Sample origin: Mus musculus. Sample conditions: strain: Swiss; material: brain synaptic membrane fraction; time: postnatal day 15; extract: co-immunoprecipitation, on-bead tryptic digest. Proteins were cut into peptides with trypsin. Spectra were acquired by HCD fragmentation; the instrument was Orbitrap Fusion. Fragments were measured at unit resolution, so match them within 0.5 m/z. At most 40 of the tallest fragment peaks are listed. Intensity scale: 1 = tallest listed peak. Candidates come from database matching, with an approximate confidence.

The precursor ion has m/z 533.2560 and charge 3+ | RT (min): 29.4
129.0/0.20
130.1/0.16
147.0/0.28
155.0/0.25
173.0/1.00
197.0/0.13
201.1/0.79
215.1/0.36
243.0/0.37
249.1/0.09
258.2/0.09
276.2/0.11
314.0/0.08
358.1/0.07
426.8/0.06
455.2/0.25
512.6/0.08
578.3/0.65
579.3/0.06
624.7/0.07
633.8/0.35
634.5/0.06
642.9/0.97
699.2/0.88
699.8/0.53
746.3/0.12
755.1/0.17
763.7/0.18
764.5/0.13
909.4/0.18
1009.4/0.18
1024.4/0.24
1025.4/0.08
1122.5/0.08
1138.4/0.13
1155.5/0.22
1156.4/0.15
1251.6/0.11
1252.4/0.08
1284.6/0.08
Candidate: AEIEMDYSRNLEK
Assignment confidence: secure, 99%
Mods: none | Formula: C67H108N18O25S | Calculated mass: 1596.7454 Da | Bonds covered: 9 of 12 | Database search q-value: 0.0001 | Precursor neutral mass: 1596.746 Da | Order not fixed by the main ion series: S8-L11
Fragment annotation: 147.0 (y1) | 276.2 (y2) | 746.3 (y6) | 909.4 (y7) | 455.2 (y7^2+) | 1024.4 (y8) | 512.6 (y8^2+) | 1155.5 (y9) | 578.3 (y9^2+) | 1284.6 (y10) | 642.9 (y10^2+) | 699.2 (y11^2+) | 763.7 (y12^2+) | 201.1 (b2) | 314.0 (b3) | 426.8 (b7^2+) | 129.0 (y1-H2O) | 258.2 (y2-H2O) | 633.8 (y10-H2O^2+) | 173.0 (a2) | 1025.4 (y8 iso1) | 1156.4 (y9 iso1)